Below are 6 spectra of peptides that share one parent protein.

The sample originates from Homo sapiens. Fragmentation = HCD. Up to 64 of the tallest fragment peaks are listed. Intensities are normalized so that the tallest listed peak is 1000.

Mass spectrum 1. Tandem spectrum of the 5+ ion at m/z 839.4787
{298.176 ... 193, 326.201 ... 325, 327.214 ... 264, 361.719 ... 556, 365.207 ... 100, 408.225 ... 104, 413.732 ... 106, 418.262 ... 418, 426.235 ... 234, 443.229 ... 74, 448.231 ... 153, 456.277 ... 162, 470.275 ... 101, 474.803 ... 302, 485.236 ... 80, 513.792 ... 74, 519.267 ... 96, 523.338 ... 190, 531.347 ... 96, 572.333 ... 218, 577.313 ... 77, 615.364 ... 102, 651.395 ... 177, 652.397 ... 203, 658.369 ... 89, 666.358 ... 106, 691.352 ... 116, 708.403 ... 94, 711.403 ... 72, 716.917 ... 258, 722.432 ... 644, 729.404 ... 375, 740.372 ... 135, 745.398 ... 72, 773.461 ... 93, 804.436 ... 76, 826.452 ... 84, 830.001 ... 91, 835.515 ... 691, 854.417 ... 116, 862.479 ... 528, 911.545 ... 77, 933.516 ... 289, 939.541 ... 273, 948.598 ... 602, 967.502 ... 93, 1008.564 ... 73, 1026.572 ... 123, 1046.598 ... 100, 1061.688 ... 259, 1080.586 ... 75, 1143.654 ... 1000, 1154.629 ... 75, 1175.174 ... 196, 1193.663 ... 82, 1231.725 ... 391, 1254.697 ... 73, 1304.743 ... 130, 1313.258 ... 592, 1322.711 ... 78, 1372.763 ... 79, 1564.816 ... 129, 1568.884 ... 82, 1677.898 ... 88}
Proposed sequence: RAVPVQALLLNQELLLNPTHQIYPVTQPLAPVHNPISV (confident)
Identified fragments:
298.176 → PVT internal
326.201 → b6++
327.214 → b3
361.719 → b7++
418.262 → b8++
426.235 → LNPT internal
448.231 → PVHN internal
474.803 → b9++
485.236 → LNQE internal
523.338 → b5
531.347 → b10++
572.333 → y11++
577.313 → PTHQI internal
615.364 → PLAPVH internal
651.395 → b6
652.397 → b12++
658.369 → PVHNPI internal
666.358 → y6
708.403 → b13-NH3++
716.917 → b13++
722.432 → b7
740.372 → PTHQIY internal
773.461 → b14++
830.001 → b15++
835.515 → b8
862.479 → y8
933.516 → y9
948.598 → b9
1046.598 → y10
1061.688 → b10
1143.654 → y11
1154.629 → y21++
1175.174 → b21++
1231.725 → b22++
1254.697 → y12-NH3
1304.743 → b23-NH3++
1313.258 → b23++
1372.763 → y13
1568.884 → y15

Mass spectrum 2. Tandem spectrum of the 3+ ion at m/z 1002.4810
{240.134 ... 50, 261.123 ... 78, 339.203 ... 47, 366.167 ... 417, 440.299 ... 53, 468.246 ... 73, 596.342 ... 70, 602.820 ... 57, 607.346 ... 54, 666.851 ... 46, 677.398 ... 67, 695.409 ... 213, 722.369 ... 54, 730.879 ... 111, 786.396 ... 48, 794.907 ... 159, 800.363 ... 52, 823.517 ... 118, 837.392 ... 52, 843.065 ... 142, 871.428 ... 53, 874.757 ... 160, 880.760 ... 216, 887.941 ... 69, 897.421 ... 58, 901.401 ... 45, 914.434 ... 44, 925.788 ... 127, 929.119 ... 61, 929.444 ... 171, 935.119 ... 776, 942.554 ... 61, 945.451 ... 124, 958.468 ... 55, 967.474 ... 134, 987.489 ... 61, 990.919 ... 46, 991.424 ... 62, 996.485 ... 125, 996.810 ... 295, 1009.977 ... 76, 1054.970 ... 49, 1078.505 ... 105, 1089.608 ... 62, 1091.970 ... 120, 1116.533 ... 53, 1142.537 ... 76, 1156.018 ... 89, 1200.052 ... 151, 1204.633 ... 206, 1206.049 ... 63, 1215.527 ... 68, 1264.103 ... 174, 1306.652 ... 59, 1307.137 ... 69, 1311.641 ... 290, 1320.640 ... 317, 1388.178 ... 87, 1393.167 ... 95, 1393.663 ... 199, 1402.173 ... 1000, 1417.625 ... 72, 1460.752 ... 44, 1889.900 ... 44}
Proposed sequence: [-17.0265]-QKVEKVKHEDQQQGEDEHQDKIYPS (confident)
Identified fragments:
240.134 → b2
261.123 → YP internal
339.203 → b3
366.167 → y3
468.246 → b4
596.342 → b5
602.820 → b10++
607.346 → y5
666.851 → b11++
677.398 → b6-H2O
695.409 → b6
722.369 → y6
730.879 → b12++
786.396 → b13-NH3++
794.907 → b13++
887.941 → b15++
901.401 → y15++
942.554 → b8-H2O
945.451 → b16++
987.489 → y8
996.485 → prec-H2O+++
996.810 → prec-NH3+++
1009.977 → b17++
1078.505 → b18++
1089.608 → b9
1091.970 → y18++
1116.533 → y9
1142.537 → b19++
1156.018 → y19++
1200.052 → b20++
1204.633 → b10
1264.103 → b21++
1311.641 → b22-H2O++
1320.640 → b22++
1393.167 → b23-H2O++
1393.663 → b23-NH3++
1402.173 → b23++
1417.625 → y12
1460.752 → b12
1889.900 → b16

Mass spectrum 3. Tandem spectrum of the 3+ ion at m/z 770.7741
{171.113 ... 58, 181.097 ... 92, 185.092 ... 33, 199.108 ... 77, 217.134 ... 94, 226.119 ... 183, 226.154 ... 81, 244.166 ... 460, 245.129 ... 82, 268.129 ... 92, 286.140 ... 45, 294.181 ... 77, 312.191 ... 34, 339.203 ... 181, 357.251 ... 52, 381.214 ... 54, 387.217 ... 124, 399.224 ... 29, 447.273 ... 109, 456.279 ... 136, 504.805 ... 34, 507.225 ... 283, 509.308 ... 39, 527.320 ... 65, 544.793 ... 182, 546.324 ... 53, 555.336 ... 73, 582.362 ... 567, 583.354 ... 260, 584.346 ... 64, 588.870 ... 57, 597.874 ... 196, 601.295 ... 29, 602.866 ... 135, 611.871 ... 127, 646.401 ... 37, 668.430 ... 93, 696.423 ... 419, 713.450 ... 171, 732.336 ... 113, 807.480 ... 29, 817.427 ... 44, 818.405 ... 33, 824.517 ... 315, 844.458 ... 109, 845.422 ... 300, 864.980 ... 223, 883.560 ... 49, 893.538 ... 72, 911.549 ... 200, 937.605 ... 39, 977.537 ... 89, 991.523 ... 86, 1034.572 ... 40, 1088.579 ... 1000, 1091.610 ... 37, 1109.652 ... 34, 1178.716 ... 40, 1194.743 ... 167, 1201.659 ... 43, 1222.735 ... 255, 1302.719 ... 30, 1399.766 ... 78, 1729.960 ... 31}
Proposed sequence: RVMPVLKSPTIPFFDPQIPK (confident)
Identified fragments:
171.113 → PT-CO internal
181.097 → PT-H2O internal
185.092 → SP internal
199.108 → PT internal
217.134 → PF-CO internal
226.119 → PQ internal
226.154 → y2-H2O
244.166 → y2
245.129 → PF internal
268.129 → SPT-H2O internal
286.140 → SPT internal
294.181 → PTI-H2O internal
312.191 → PTI internal
339.203 → PQI internal
357.251 → y3
387.217 → b3
399.224 → SPTI internal
447.273 → b8-H2O++
456.279 → b8++
504.805 → b9++
507.225 → PFFD internal
544.793 → y9++
546.324 → b10-H2O++
582.362 → y5
602.866 → b11-H2O++
611.871 → b11++
668.430 → a6
696.423 → b6
732.336 → PFFDPQ internal
824.517 → b7
844.458 → y7
864.980 → b15++
883.560 → a8
893.538 → b8-H2O
911.549 → b8
977.537 → b17++
991.523 → y8
1088.579 → y9
1109.652 → b10
1194.743 → a11
1201.659 → y10
1222.735 → b11
1302.719 → y11
1399.766 → y12

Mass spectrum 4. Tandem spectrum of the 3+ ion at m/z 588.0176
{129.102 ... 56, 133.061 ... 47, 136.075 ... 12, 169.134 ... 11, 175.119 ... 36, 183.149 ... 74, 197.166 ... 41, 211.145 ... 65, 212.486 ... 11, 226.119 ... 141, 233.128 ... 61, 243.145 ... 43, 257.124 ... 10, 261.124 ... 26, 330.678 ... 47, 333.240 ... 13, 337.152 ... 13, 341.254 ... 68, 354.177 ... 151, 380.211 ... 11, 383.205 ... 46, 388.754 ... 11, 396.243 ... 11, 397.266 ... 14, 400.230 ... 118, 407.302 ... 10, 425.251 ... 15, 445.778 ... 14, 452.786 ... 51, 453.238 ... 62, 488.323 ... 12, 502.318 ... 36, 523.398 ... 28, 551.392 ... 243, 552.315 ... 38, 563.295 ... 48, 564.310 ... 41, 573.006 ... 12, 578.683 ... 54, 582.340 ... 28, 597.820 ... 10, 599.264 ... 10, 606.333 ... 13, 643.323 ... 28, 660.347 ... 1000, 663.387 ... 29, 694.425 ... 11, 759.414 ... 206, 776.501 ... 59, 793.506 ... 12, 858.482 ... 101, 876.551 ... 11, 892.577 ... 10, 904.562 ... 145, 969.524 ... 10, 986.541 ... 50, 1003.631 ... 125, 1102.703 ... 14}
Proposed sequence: KVLPIPQQVVPYPQR (confident)
Identified fragments:
136.075 → Y immonium
175.119 → y1
211.145 → b2-NH3
226.119 → PQ internal
233.128 → PY-CO internal
257.124 → QQ internal
261.124 → PY internal
330.678 → y5++
341.254 → b3
354.177 → PQQ internal
380.211 → y6++
383.205 → y3-NH3
388.754 → b7++
400.230 → y3
452.786 → b8++
502.318 → b9++
523.398 → a5
551.392 → b5
552.315 → PQQVV internal
563.295 → y4
564.310 → PIPQQ internal
582.340 → prec-NH3+++
597.820 → y10-NH3++
606.333 → y10++
643.323 → y5-NH3
660.347 → y5
663.387 → PIPQQV internal
759.414 → y6
776.501 → b7
858.482 → y7
904.562 → b8
969.524 → y8-NH3
986.541 → y8
1003.631 → b9
1102.703 → b10

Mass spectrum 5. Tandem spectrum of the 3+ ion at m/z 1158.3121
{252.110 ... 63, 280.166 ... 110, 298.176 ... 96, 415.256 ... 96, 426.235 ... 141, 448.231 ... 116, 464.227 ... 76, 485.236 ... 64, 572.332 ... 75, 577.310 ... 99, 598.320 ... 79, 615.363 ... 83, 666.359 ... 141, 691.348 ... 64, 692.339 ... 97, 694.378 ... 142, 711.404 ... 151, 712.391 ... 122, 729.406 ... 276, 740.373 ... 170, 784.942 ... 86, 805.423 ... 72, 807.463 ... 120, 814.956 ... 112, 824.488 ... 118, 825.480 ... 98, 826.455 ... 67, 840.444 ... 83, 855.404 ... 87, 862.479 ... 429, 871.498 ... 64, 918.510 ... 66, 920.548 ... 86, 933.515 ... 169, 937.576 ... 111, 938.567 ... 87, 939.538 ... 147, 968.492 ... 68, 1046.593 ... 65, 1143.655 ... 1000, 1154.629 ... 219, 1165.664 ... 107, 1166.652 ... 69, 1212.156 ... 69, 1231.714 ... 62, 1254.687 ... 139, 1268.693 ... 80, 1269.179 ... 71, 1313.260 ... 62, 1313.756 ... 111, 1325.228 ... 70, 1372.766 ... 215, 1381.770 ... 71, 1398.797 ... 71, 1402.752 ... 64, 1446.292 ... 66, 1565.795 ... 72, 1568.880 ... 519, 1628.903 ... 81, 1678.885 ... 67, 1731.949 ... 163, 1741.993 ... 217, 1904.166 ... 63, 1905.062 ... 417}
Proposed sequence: LLLNQELLLN[+0.9840]PTHQIYPVTQPLAPVHNPISV (confident)
Identified fragments:
252.110 → HN internal
280.166 → PVT-H2O internal
298.176 → PVT internal
415.256 → y4
426.235 → PVTQ internal
448.231 → PVHN internal
464.227 → PTHQ internal
485.236 → LNQE internal
572.332 → y11++
577.310 → PTHQI internal
615.363 → PLAPVH internal
666.359 → y6
694.378 → b6-NH3
711.404 → b6
740.373 → PTHQIY internal
784.942 → y15++
807.463 → b7-NH3
814.956 → b14++
824.488 → b7
862.479 → y8
871.498 → b15++
920.548 → b8-NH3
933.515 → y9
937.576 → b8
1046.593 → y10
1143.655 → y11
1154.629 → y21++
1212.156 → y22++
1254.687 → y12-NH3
1268.693 → y23++
1325.228 → y24++
1372.766 → y13
1381.770 → y25++
1446.292 → y26++
1568.880 → y15
1628.903 → b14
1731.949 → y16
1741.993 → b15
1905.062 → b16

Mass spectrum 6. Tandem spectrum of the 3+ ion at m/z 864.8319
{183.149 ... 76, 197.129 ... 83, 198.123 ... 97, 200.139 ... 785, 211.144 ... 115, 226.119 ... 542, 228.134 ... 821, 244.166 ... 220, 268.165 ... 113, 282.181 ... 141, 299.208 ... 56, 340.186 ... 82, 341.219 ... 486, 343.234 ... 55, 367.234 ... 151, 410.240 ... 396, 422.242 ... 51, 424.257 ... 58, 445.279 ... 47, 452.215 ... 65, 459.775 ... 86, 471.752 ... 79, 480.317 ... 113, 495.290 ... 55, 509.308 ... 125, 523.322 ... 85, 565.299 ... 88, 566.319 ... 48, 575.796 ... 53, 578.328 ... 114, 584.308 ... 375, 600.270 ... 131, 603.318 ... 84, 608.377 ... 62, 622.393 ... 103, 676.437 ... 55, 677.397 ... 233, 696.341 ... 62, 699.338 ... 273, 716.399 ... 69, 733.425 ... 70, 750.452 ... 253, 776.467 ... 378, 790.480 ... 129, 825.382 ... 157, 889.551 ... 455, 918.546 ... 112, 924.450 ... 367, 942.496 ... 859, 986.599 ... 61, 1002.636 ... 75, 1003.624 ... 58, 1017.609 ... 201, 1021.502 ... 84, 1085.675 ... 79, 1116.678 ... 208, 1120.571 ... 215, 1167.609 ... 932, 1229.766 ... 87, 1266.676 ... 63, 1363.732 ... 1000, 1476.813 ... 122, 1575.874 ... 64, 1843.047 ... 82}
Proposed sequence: NILPLAQPAVVLPVPQPEIMEVPK (confident)
Identified fragments:
183.149 → LP-CO internal
197.129 → PV internal
198.123 → QP-CO internal
200.139 → a2
211.144 → LP internal
226.119 → QP internal
228.134 → b2
244.166 → y2
268.165 → PAV internal
282.181 → PLA internal
340.186 → PEI internal
341.219 → b3
343.234 → y3
367.234 → PAVV internal
410.240 → PLAQ internal
422.242 → PVPQ internal
452.215 → PQPE internal
471.752 → y8++
480.317 → PAVVL internal
565.299 → PQPEI internal
575.796 → y10-NH3++
578.328 → PLAQPA internal
584.308 → y10++
600.270 → PEIME internal
603.318 → y5
622.393 → b6
696.341 → PQPEIM internal
699.338 → PEIMEV internal
716.399 → y6
733.425 → b7-NH3
750.452 → b7
918.546 → b9
942.496 → y8
1017.609 → b10
1116.678 → b11
1167.609 → y10
1229.766 → b12
1266.676 → y11
1363.732 → y12
1476.813 → y13
1575.874 → y14
1843.047 → y17

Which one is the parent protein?
Beta-casein (CSN2, P05814).

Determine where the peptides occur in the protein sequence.
QKVEKVKHEDQQQGEDEHQDKIYPS (34-58), NILPLAQPAVVLPVPQPEIMEVPK (80-103), RVMPVLKSPTIPFFDPQIPK (113-132), KVLPIPQQVVPYPQR (175-189), RAVPVQALLLNQELLLNPTHQIYPVTQPLAPVHNPISV (189-226), LLLNQELLLNPTHQIYPVTQPLAPVHNPISV (196-226).

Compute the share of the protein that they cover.
54% (121 of 226 residues).